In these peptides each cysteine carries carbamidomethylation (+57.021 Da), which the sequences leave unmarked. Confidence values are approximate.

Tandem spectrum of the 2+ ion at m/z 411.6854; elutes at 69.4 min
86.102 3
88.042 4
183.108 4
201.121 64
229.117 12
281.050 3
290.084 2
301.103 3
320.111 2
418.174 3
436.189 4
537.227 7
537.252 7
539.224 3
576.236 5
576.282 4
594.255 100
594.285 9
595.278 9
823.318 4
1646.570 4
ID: DIGTCEK [probable, 90%]
PTMs: only the fixed ones
Monoisotopic mass: 821.3589 Da
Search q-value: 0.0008
Protein match: Bifunctional DNA-directed RNA polymerase subunit beta-beta' (rpoBC, O25806)
Position in protein: 1461-1467
Protein's organism: Helicobacter pylori
Observed mass: 821.356 Da
Stretches of unproven order: D1-I2, C5-K7
Fragment ions: a2 201.12; b2 229.12; y3-H2O 418.17; y3 436.19; y4 537.23; y5-H2O 576.24; y5 594.26

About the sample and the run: The study profiles the whole proteomes of 7 Helicobacter pylori strains by LC-MS/MS. It searches the data against a non-redundant tryptic peptide database built from 52 sequenced H. pylori genomes, so that strains without a sequenced genome can also be analysed. Strains are clustered by proteome profile and compared with genome-based clustering, and phosphorylation sites are identified. The sample: organism: Helicobacter pylori. The sample was digested using trypsin.